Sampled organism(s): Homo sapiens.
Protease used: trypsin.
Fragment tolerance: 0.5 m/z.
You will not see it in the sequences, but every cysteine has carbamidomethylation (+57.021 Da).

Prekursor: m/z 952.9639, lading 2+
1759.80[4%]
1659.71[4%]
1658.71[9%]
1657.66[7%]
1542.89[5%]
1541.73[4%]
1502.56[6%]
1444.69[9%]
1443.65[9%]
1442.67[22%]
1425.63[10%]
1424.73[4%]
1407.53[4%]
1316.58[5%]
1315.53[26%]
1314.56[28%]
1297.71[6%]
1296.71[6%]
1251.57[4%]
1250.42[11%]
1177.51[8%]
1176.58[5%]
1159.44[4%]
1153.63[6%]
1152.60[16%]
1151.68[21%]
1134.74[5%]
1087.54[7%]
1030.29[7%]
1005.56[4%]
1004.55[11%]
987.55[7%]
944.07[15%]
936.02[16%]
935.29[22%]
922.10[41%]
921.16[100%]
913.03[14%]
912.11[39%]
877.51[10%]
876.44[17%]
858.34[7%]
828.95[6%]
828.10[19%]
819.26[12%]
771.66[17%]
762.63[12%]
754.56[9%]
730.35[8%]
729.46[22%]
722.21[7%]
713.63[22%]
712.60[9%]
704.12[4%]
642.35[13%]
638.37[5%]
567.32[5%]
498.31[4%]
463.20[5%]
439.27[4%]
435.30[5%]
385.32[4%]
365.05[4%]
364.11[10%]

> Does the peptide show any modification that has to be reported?
Reportable modification: yes; oxidation on M7.

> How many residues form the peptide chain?
The peptide is 16 residues long.

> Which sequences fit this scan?
SYLVQYM[Oxidation]QFSGSLHTK
Chance of being right: 99%

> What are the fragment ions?
364.11,b3+
385.32,y3+
435.30,a4+
463.20,b4+
498.31,y4+
567.32,y5-H2O+
642.35,y6+
729.46,y7+
730.35,y7+ isotope
754.56,b6+
771.66,y13++
828.10,y14++
876.44,y8+
877.51,y8+ isotope
944.07,p-H2O++
987.55,y9-NH3+
1004.55,y9+
1005.56,y9+ isotope
1151.68,y10+
1152.60,y10+ isotope
1159.44,b9-NH3+
1176.58,b9+
1296.71,y11-H2O+
1297.71,y11-H2O+ isotope
1314.56,y11+
1315.53,y11+ isotope
1407.53,b12+
1424.73,y12-H2O+
1425.63,y12-NH3+
1442.67,y12+
1443.65,y12+ isotope
1502.56,b13-H2O+
1541.73,y13+
1657.66,b14+

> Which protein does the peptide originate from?
Regulator of nonsense transcripts 1 (UPF1, Q92900), residues 812 to 827.

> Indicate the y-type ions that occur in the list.
y3, y4, y6, y7, y8, y9, y10, y11, y12, y13 and y14.

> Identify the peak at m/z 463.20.
That peak, m/z 463.20, is b4+: the first 4 residues (SYLV), charge 1+.

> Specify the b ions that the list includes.
b3, b4, b6, b9, b12 and b14.